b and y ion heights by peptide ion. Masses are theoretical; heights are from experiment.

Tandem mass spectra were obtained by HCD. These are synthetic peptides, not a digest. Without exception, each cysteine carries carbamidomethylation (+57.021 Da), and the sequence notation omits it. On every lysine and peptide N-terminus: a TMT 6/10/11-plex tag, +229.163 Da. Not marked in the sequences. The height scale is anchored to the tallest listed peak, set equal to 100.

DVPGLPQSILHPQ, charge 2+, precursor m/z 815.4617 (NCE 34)
147.076 10 y1
244.129 59 y2
345.197 27 b1
381.188 14 y3
444.266 31 b2
494.272 4 y4
541.318 2 b3
598.340 12 b4
607.356 1 y5
693.901 13 b11 2+
694.388 9 y6
711.424 100 b5
742.427 2 b12 2+
808.477 1 b6
919.500 4 y8
936.535 7 b7
1023.567 15 b8
1136.651 17 b9
1186.658 6 y11
1249.735 23 b10
1285.726 1 y12
1386.794 4 b11

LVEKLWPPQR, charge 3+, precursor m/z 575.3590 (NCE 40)
175.119 60 y1
249.145 2 y4 2+
303.178 2 y2
342.185 1 y5 2+
343.254 27 b1
400.230 13 y3
442.323 12 b2
464.815 47 b4 2+
497.283 71 y4
521.357 100 b5 2+
571.365 16 b3
577.356 14 y7 2+
614.397 90 b6 2+
641.877 11 y8 2+
662.923 5 b7 2+
683.362 16 y5
691.411 25 y9 2+
775.479 15 b9 2+
796.446 7 y6
928.623 2 b4
1041.707 4 b5
1153.704 1 y7
1227.786 2 b6
1282.747 2 y8

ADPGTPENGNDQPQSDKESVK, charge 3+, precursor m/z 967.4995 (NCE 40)
301.207 16 b1
376.276 19 y1
416.234 100 b2
475.344 5 y2
513.287 2 b3
524.842 13 y5 2+
562.376 11 y3
570.308 9 b4
582.355 1 y6 2+
625.871 3 y7 2+
671.356 18 b5
689.901 1 y8 2+
691.419 6 y4
738.427 12 y9 2+
802.456 3 y10 2+
897.452 5 b7
1002.524 2 y14 2+
1011.494 2 b8
1048.677 8 y5
1068.516 1 b9
1115.571 2 y16 2+
1163.704 2 y6
1243.132 1 y19 2+
1250.736 5 y7
1297.586 6 b11
1378.794 2 y8
1425.644 2 b12
1475.847 9 y9